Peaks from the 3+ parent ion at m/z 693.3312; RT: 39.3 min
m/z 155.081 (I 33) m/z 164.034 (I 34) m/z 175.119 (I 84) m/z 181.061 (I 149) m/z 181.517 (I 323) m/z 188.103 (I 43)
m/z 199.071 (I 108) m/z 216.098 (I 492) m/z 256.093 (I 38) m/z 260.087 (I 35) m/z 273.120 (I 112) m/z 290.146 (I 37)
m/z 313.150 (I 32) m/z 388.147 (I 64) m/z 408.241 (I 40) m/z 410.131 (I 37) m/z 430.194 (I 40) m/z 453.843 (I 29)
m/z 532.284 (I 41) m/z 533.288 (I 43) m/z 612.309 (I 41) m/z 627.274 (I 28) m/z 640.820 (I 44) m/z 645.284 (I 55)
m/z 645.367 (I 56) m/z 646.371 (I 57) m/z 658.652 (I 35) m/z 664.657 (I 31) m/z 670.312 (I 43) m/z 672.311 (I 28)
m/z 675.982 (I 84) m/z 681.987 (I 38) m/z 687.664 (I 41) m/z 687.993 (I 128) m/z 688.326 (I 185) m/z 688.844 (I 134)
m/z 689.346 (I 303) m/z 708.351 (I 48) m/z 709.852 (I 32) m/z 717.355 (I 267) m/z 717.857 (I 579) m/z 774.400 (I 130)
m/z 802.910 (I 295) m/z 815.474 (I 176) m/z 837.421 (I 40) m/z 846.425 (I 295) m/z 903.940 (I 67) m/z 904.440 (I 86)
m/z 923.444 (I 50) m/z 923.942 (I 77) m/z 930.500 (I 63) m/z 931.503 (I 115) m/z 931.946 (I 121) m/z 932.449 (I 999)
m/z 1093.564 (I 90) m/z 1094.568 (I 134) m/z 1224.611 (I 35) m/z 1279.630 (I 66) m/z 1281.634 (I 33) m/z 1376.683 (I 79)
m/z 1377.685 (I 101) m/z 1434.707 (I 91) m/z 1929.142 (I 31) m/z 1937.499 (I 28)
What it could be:
1) SQGDSGLGPGEYDGLLNKDR: 0.99
Modifications: none
Elemental formula: C86H136N26O34
Error: +0.3 ppm
Bonds covered: 13 of 19
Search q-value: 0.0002
Measured neutral mass: 2076.972 Da
Order taken from the database: S1-Q2, S5-L7, G10-E11, G14-L15, N17-K18
Identified fragments: 175.119 y1, 188.103 a2, 199.071 b2-17, 216.098 b2, 256.093 b3-17, 260.087 internal GDS, 273.120 b3, 290.146 y2, 388.147 b4, 408.241 y7^2, 532.284 y4, 627.274 b7-18, 645.284 b7, 645.367 y5, 688.844 y12^2, 708.351 y13-18^2, 717.355 y13^2, 815.474 y7, 923.444 y18-17^2, 923.942 y18-17^2+i, 930.500 y8, 931.946 y18^2, 1093.564 y9, 1279.630 y11, 1376.683 y12, 1377.685 y12+i

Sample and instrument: Sample: Chlamydomonas reinhardtii. The sample: strain: CC-4422 (dhc1b-3, mt+); genotype: dhc1b-3 temperature-sensitive dynein-2 heavy chain mutant; material: cilia; treatment: 34 °C for 10 hours, in situ DSSO cross-linking; medium: Tris-acetate-phosphate (TAP); extract: DSSO cross-linked peptides, size exclusion chromatography fraction; fraction: SEC C4. The proteins were cleaved with trypsin. Measurements were performed with Orbitrap Eclipse as the instrument.